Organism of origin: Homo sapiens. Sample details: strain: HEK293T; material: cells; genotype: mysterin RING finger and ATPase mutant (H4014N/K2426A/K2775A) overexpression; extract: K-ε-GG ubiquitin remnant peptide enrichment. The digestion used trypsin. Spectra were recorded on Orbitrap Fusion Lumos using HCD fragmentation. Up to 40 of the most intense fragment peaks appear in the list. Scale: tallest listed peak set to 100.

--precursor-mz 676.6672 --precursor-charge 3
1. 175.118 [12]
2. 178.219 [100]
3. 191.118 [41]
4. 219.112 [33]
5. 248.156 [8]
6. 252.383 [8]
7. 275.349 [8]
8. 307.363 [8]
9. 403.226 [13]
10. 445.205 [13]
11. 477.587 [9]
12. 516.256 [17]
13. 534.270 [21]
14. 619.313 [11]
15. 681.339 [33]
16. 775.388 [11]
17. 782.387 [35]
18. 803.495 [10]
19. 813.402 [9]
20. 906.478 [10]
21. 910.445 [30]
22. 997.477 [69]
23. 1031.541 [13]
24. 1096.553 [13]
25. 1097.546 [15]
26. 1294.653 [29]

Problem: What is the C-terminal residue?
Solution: The residue is arginine (R).

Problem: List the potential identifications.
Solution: FAASK[GG]DPTVSQTFMLDR
Posterior probability: 99%
Other possibilities: none

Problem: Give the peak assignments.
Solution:
- y8, 997.477
- a2, 191.118
- y6, 782.387
- b2, 219.112
- y5, 681.339
- y7, 910.445
- y11, 1294.653
- y4, 534.270
- b9 2+, 516.256
- y3, 403.226
- internal SK[GG]D, 445.205
- y9, 1096.553
- y1, 175.118
- b5, 619.313
- b7-H2O, 813.402

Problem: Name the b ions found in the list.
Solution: b2, b5 and b9.